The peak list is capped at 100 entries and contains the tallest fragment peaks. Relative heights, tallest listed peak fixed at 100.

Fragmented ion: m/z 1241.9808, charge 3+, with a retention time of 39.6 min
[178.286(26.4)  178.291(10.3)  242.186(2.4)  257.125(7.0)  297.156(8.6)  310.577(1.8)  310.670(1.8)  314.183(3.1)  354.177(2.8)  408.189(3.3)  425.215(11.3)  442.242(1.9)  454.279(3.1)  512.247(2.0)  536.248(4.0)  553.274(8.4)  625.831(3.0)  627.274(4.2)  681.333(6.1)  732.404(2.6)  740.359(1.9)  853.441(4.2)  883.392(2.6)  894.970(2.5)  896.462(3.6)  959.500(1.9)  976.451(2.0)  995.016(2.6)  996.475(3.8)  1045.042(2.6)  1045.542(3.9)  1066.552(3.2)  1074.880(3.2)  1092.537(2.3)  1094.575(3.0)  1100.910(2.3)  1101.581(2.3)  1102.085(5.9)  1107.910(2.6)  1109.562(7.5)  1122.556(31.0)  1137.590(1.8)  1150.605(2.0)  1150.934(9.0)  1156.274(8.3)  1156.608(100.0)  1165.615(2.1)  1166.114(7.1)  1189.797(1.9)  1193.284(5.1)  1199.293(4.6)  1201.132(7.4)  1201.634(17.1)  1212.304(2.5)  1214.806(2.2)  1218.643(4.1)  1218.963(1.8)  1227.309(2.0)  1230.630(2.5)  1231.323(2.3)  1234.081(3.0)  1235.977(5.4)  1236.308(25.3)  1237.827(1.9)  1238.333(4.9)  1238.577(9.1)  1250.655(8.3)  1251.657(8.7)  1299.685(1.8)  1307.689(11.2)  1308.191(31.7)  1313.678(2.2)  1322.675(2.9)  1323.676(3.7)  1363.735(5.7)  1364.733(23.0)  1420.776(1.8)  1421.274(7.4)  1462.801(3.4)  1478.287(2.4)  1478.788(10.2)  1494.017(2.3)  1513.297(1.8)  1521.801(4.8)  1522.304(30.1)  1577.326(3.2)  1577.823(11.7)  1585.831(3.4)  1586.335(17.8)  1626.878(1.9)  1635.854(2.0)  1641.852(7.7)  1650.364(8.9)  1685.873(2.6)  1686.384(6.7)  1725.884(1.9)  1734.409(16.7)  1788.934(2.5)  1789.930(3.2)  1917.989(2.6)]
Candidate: AGQPAQQSDLINVAQLTAQ[+0.9840]YYVLKPEAGNAEHAVK
Estimated probability: 75%
Could also be: AGQPAQQSDLINVAQ[+0.9840]LTAQYYVLKPEAGNAEHAVK [10%]; AGQPAQQSDLIN[+0.9840]VAQLTAQYYVLKPEAGNAEHAVK [10%]
Same sequence; the site is what is uncertain.
From protein: Phosphoglucomutase (pgm, P36938)
Protein's organism: Escherichia coli
Neutral mass: 3722.921 Da
Explained peaks (best match):
242.19 → internal LK
257.13 → b3
297.16 → internal QPA
354.18 → b4
408.19 → b5-NH3
425.22 → b5
454.28 → y4
512.25 → internal PAQQS
536.25 → b6-NH3
553.27 → b6
625.83 → y12++
627.27 → internal PAQQSD
681.33 → b7
883.39 → b9
894.97 → y16++
896.46 → y9
959.50 → y17++
995.02 → y18++
996.48 → b10
1045.54 → y19++
1092.54 → b11-NH3
1102.09 → y20++
1109.56 → b11
1122.56 → y11
1156.61 → y32+++
1166.11 → y21++
1199.29 → y33+++
1201.63 → y22++
1235.98 → precursor-H2O+++
1236.31 → precursor-NH3+++
1250.66 → y12
1251.66 → y12 iso1
1299.69 → y24-NH3++
1308.19 → y24++
1322.68 → b13
1323.68 → b13 iso1
1363.74 → y13
1364.73 → y25++
1421.27 → y26++
1462.80 → y14
1478.79 → y27++
1513.30 → y28-H2O++
1522.30 → y28++
1577.33 → y29-H2O++
1577.82 → y29-NH3++
1586.34 → y29++
1641.85 → y30-NH3++
1650.36 → y30++
1685.87 → y31++
1686.38 → y31++ iso1
1725.88 → y32-NH3++
1734.41 → y32++
1788.93 → y16
1789.93 → b18-NH3
1917.99 → y17

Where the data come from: The sample under study is from Escherichia coli. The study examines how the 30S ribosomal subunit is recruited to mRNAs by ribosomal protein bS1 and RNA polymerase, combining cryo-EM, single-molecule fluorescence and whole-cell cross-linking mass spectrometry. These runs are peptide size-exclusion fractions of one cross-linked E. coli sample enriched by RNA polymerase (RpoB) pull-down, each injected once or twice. Protein digestion was performed with trypsin. For these measurements the instrument was Orbitrap Fusion Lumos and fragmentation was done by HCD.